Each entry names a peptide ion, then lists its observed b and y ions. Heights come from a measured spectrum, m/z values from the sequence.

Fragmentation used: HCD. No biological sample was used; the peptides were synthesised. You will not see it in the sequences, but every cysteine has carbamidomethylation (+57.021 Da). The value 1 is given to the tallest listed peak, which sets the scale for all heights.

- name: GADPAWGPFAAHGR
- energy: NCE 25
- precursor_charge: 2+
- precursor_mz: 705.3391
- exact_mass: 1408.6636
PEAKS
129.066;0.007(b_2) 175.119;0.010(y_1) 232.140;0.053(y_2) 244.093;0.045(b_3) 341.146;0.015(b_4) 369.199;0.059(y_3) 412.183;0.126(b_5) 440.236;0.048(y_4)
499.751;0.116(y_9(2+)) 511.274;0.018(y_5) 535.270;0.017(y_10(2+)) 583.796;1.000(y_11(2+)) 598.262;0.232(b_6) 641.310;0.113(y_12(2+)) 655.283;0.118(b_7) 755.395;0.255(y_7)
812.416;0.625(y_8) 998.495;0.240(y_9) 1041.479;0.012(b_11) 1069.533;0.056(y_10) 1166.585;0.066(y_11) 1178.538;0.025(b_12)

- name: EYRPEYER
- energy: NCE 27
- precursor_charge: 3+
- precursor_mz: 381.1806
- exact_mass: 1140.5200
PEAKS
175.119;0.427(y_1) 234.116;0.069(y_3(2+)) 293.113;0.037(b_2) 304.162;0.753(y_2) 338.158;0.392(b_5(2+)) 347.164;0.164(y_5(2+)) 425.214;0.541(y_6(2+)) 449.214;0.045(b_3)
467.225;1.000(y_3) 506.746;0.333(y_7(2+)) 546.267;0.037(b_4) 596.267;0.277(y_4) 675.310;0.029(b_5) 693.320;0.105(y_5) 838.373;0.013(b_6)

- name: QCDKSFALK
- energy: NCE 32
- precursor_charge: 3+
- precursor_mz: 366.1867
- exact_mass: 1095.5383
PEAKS
147.113;1.000(y_1) 166.121;0.017(y_3(2+)) 239.655;0.014(y_4(2+)) 260.197;0.498(y_2) 289.096;0.016(b_2) 331.234;0.457(y_3) 347.218;0.018(y_6(2+)) 404.732;0.024(y_7(2+))
478.302;0.194(y_4) 484.747;0.020(y_8(2+)) 532.218;0.017(b_4) 565.334;0.239(y_5) 693.429;0.025(y_6)

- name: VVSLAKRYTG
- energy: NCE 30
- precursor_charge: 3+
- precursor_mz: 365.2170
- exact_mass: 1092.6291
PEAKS
177.087;0.034(y_2) 199.144;0.081(b_2) 286.176;0.003(b_3) 312.677;0.041(y_5(2+)) 340.150;0.006(y_3) 348.195;0.305(y_6(2+)) 404.737;0.315(y_7(2+)) 448.253;0.933(y_8(2+))
496.251;0.144(y_4) 497.788;0.300(y_9(2+)) 624.346;0.341(y_5) 695.383;1.000(y_6) 808.468;0.165(y_7) 895.500;0.130(y_8)

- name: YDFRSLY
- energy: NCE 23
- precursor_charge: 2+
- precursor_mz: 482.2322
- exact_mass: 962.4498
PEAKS
182.081;0.402(y_1) 279.098;0.080(b_2) 295.165;0.014(y_2) 391.695;0.016(b_6(2+)) 400.701;0.010(y_6(2+)) 538.298;0.094(y_4) 582.267;0.021(b_4) 669.299;0.057(b_5)
685.367;0.333(y_5) 782.383;0.328(b_6) 800.394;1.000(y_6)

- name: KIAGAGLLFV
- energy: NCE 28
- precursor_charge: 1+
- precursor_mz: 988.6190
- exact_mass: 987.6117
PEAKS
242.186;0.016(b_2) 265.155;0.024(y_2) 313.223;0.043(b_3) 378.239;0.029(y_3) 441.282;0.197(b_5) 498.303;0.122(b_6) 548.344;0.007(y_5) 611.388;0.645(b_7)
676.403;0.051(y_7) 724.472;1.000(b_8) 747.440;0.101(y_8) 860.524;0.030(y_9) 871.540;0.675(b_9)

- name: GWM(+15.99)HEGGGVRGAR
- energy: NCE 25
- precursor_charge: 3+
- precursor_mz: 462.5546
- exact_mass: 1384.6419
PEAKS
175.119;0.033(y_1) 244.108;0.266(b_2) 303.178;0.012(y_3) 308.188;0.009(y_6(2+)) 336.699;0.009(y_7(2+)) 365.209;0.226(y_8(2+)) 391.143;0.064(b_3) 429.731;0.298(y_9(2+))
498.260;1.000(y_10(2+)) 528.202;0.016(b_4) 571.778;0.722(y_11(2+)) 657.245;0.028(b_5)

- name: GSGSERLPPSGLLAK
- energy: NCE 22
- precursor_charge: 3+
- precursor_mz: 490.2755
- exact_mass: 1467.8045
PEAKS
145.061;0.181(b_2) 147.113;0.023(y_1) 218.150;0.016(y_2) 287.633;0.008(b_6(2+)) 289.114;0.015(b_4) 331.234;0.008(y_3) 343.216;0.018(y_7(2+)) 344.175;0.102(b_7(2+))
391.742;0.486(y_8(2+)) 392.701;0.421(b_8(2+)) 441.227;0.050(b_9(2+)) 484.743;0.020(b_10(2+)) 501.340;0.034(y_5) 526.335;0.022(y_10(2+)) 574.258;0.033(b_6) 588.372;0.075(y_6)
590.856;0.094(y_11(2+)) 634.372;0.142(y_12(2+)) 662.883;1.000(y_13(2+)) 685.424;0.427(y_7) 687.342;0.242(b_7) 706.399;0.014(y_14(2+)) 782.477;0.141(y_8) 881.448;0.005(b_9)
895.561;0.007(y_9)

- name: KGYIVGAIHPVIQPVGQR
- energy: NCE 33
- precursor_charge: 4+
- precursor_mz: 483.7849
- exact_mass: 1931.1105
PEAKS
175.119;0.209(y_1) 180.603;0.005(y_3(2+)) 186.124;0.020(b_2) 278.664;0.303(y_5(2+)) 281.173;0.009(b_5(2+)) 303.178;0.034(y_2) 349.187;0.033(b_3) 360.199;1.000(y_3)
399.235;0.011(y_7(2+)) 459.267;0.258(y_4) 462.271;0.183(b_4) 470.274;0.396(b_9(2+)) 497.296;0.012(y_9(2+)) 518.801;0.157(b_10(2+)) 556.320;0.905(y_5) 561.340;0.048(b_5)
565.825;0.006(y_10(2+)) 568.335;0.819(b_11(2+)) 618.361;0.015(b_6) 624.877;0.453(b_12(2+)) 684.379;0.009(y_6) 686.396;0.011(y_13(2+)) 688.906;0.188(b_13(2+)) 689.398;0.186(b_7)
802.482;0.081(b_8) 939.541;0.146(b_9) 993.584;0.009(y_9) 1248.746;0.004(b_12)